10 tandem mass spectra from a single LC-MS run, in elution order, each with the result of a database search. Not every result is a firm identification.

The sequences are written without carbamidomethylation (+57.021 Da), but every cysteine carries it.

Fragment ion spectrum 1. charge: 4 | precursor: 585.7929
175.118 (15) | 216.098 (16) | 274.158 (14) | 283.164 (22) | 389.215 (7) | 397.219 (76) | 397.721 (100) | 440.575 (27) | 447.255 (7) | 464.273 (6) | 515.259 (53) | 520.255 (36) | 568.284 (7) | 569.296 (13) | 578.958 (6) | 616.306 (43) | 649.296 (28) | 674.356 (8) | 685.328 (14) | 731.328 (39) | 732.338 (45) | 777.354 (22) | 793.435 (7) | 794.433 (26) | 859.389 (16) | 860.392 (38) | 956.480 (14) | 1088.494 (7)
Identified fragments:
175.118	y1+ +R
389.215	y3+ +VD
520.255	y4+ +M
649.296	y5+ +E
777.354	y6+ +Q
568.284	b9++
674.356	b11++ +IV
616.306	b10-NH3++
Rank 1: RCGHRPNKEIVSQQEMVDR picked at isotope +1
Match probability: 90%
Lower-ranked matches: none
PTMs: only the fixed ones
Bonds covered: 7 of 18

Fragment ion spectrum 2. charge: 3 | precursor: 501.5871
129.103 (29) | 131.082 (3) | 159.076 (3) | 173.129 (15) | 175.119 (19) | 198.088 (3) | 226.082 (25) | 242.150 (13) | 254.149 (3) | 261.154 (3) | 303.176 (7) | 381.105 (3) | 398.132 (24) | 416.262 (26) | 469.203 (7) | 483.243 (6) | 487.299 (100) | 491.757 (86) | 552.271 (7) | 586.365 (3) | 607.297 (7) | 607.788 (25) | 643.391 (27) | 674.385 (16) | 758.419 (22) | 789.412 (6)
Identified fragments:
261.154	y2+ +NK
131.082	y2++
674.385	y6+
789.412	y7+ +D
552.271	y10++ +NEA
159.076	b2+ +AS
129.103	y1-H2O+
607.297	y11-H2O++
607.788	y11-NH3++
254.149	b3-H2O+
Rank 1: ASIQNEADN[Deamidated]GLKNK
Match probability: 80%
Lower-ranked matches: none

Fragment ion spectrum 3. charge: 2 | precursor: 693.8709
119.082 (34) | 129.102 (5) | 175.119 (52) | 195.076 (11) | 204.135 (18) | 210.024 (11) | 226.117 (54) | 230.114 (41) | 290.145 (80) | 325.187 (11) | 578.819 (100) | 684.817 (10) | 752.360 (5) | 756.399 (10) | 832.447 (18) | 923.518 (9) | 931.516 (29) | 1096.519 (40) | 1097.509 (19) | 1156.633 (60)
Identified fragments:
204.135	y2+ +GK
832.447	y8+
931.516	y9+ +V
1156.633	y11+ +PQ
578.819	y11++
230.114	b2+ +TQ
756.399	b7+
129.102	y1-H2O+
226.117	internal QP
325.187	internal PQV
Rank 1: TQPQVTTQNALGK picked at isotope +1
Match probability: 90%
Lower-ranked matches: none
PTMs: none
Bonds covered: 5 of 12

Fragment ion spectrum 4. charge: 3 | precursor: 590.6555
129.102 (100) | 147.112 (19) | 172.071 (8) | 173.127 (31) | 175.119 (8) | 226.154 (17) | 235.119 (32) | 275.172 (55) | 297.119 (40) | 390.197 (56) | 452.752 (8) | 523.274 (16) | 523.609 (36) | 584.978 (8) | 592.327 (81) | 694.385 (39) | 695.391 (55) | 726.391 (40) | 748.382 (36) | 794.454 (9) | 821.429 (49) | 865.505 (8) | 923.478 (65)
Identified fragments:
147.112	y1+ +K
275.172	y3+ +GA
390.197	y4+ +N[Deamidated]
923.478	y9+
821.429	y16++
226.154	b2+ +KP
452.752	b9++
129.102	y1-H2O+
584.978	p-NH3+++
Rank 1: KPTAVNVHGYLTVN[Deamidated]GAK
Match probability: 90%
Lower-ranked matches: none
PTMs: deamidation on N14
Precursor error: -1.4 ppm
Bonds covered: 7 of 16

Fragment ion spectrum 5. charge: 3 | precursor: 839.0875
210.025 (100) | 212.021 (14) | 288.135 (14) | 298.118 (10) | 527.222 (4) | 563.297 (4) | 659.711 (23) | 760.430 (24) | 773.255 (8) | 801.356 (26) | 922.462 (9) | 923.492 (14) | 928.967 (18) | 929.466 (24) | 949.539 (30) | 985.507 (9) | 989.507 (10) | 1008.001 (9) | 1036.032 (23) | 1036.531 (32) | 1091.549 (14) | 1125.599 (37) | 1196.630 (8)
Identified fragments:
1125.599	y9+
563.297	y9++
1196.630	y10+ +A
928.967	y16++
985.507	y17++ +L
1036.032	y18++ +T
1091.549	y19-NH3++
298.118	b2-H2O+
527.222	b4-H2O+
288.135	a2+
929.466	y16++ 13C
1036.531	y18++ 13C
Rank 1: EWQTLSGEHHLAPFSDYKQLK picked at isotope +1
Match probability: 90%
Lower-ranked matches: none
PTMs: none
Bonds covered: 5 of 20

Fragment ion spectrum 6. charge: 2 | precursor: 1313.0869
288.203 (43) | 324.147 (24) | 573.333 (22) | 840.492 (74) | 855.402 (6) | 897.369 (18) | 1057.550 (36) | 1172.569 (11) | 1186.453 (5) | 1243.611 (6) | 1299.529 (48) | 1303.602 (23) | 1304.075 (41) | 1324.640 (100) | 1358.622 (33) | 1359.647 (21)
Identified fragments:
288.203	y2+ +LR
855.402	y7+
1324.640	y11+
324.147	b2+ +WH
897.369	b7+
1186.453	b9+ +CE
1299.529	b10+ +I
Rank 1: WHTDELDCEIPCVISNHNDLR picked at isotope +2
Match probability: 90%
Lower-ranked matches: none
PTMs: only the fixed ones
Bonds covered: 6 of 20

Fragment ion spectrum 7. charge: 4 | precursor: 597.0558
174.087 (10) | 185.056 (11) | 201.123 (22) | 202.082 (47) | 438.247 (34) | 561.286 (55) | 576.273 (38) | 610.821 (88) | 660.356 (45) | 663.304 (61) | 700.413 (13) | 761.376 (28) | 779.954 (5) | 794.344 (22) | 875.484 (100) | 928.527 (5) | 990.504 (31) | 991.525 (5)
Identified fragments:
576.273	y5+
663.304	y6+ +S
794.344	y7+ +M
561.286	b10++
610.821	b11++ +V
660.356	b12++ +V
201.123	internal LS
Rank 1: KHREAGDDLVVVLSAMSGETNR picked at isotope +1
Match probability: 90%
Lower-ranked matches: none
PTMs: none
Bonds covered: 6 of 21

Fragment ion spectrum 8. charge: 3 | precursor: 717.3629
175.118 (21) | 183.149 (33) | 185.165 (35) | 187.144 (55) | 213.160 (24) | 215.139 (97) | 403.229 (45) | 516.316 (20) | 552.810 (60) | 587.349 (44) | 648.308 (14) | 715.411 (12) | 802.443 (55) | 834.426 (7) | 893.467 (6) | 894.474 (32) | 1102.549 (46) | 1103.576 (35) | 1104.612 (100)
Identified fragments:
175.118	y1+ +R
403.229	y3+ +VE
516.316	y4+ +I
587.349	y5+ +A
1102.549	y10+
213.160	b2+ +VL
185.165	a2+
Rank 1: VLFGSDLDSLNGQSEAIVER picked at isotope +1
Match probability: 90%
Lower-ranked matches: none
PTMs: none
Bonds covered: 6 of 19

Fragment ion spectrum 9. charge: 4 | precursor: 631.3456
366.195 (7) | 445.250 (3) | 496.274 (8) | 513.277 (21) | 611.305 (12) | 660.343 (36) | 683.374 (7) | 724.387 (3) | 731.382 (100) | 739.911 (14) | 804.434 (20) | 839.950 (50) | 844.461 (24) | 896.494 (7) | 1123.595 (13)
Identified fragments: no ion series assigned
Rank 1: not identified

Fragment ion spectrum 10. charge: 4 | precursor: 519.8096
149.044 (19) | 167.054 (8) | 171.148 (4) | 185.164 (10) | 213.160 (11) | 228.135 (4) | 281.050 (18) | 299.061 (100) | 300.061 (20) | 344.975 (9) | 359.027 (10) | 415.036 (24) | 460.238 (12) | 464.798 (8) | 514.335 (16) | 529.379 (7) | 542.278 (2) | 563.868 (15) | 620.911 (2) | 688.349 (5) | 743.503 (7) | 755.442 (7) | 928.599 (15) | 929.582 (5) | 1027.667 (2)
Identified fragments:
529.379	y4+
743.503	y6+ +TL
928.599	y8+ +GQ
464.798	y8++
1027.667	y9+ +V
514.335	y9++
563.868	y10++ +V
228.135	b2+ +LN
Rank 1: LNFSEPFIVVGQTLLIRK picked at isotope +2
Match probability: 90%
Lower-ranked matches: none
PTMs: none
Bonds covered: 6 of 17

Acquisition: The sample originates from Pseudomonas putida KT2440. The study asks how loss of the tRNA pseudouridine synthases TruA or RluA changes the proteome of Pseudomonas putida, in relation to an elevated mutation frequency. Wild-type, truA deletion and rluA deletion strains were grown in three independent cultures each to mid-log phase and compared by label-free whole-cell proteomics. Conditions of this sample: strain: PaW85 (KT2440 isogenic); material: whole cells; genotype: truA deletion; medium: M9 glucose + casamino acids; time: mid-log phase. The peptides result from digestion with trypsin. For these measurements the instrument was LTQ Orbitrap XL.